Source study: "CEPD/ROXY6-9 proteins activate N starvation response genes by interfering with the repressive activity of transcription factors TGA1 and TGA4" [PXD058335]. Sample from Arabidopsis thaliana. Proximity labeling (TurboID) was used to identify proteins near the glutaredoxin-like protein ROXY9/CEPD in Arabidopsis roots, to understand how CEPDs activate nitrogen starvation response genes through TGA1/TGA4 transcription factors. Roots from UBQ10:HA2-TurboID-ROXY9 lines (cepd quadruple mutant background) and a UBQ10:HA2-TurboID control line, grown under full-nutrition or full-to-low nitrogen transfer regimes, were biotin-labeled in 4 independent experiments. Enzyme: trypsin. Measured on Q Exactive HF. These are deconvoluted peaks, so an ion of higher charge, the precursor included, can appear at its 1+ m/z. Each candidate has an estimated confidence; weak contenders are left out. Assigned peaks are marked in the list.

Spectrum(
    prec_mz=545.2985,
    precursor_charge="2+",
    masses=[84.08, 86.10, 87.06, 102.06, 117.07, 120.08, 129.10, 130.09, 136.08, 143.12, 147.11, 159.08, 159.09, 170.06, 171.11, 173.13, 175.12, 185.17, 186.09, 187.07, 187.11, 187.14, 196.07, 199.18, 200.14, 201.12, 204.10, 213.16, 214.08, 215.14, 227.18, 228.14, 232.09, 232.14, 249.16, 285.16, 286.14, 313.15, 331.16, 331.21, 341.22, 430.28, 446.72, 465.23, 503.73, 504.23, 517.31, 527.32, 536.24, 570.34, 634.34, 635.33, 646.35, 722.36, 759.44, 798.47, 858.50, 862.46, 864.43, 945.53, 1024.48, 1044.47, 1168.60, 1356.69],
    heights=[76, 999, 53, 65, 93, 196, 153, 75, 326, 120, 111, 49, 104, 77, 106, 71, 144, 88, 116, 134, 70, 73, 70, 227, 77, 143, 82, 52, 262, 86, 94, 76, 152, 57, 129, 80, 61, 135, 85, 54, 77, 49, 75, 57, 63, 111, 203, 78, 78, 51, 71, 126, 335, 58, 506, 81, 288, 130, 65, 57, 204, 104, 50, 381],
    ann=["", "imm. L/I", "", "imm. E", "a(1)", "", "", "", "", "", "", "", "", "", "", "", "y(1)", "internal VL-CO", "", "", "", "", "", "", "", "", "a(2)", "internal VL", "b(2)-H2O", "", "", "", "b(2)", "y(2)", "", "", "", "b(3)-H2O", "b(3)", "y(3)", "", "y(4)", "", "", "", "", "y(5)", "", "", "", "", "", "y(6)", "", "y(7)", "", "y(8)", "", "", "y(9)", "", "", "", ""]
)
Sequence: [+57.0215]-SSVLESVVGR
Conf.: probable, 85%
Other candidates: other (unlikely, 15%)
Mods: carbamidomethylation on the N-terminus | Chemical formula: C45H80N14O17 | Theoretical neutral mass: 1088.5826 Da | Precursor error: -0.1 ppm | Intensity explained: 43% | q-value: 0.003 | Taxon: Arabidopsis thaliana | Measured neutral mass: 1088.582 Da